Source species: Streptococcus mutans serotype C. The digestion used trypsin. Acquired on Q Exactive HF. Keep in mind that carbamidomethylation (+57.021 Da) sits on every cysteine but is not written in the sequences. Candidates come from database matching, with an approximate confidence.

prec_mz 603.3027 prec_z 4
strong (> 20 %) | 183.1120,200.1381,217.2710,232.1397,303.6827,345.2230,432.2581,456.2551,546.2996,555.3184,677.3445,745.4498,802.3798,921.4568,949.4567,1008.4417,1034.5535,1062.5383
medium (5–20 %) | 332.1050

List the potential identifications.
RGELVSCFLIQVTDDMNSIGR
Confidence in the match: 0.99

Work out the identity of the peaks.
232.1397 (y2) | 345.2230 (y3) | 432.2581 (y4) | 456.2551 (b4) | 546.2996 (y5) | 555.3184 (b5) | 677.3445 (y6) | 802.3798 (b7) | 921.4568 (a8) | 949.4567 (b8) | 1008.4417 (y9) | 1062.5383 (b9)

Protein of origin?
Ribonucleoside-diphosphate reductase (nrdE, A0AAX1K5T3), residues 166 to 186.

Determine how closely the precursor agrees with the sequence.
The error is +1.5 ppm, given a calculated m/z of 603.3018.

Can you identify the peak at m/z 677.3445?
Peak at m/z 677.3445, assigned y6: the last 6 residues (MNSIGR), charge 1+.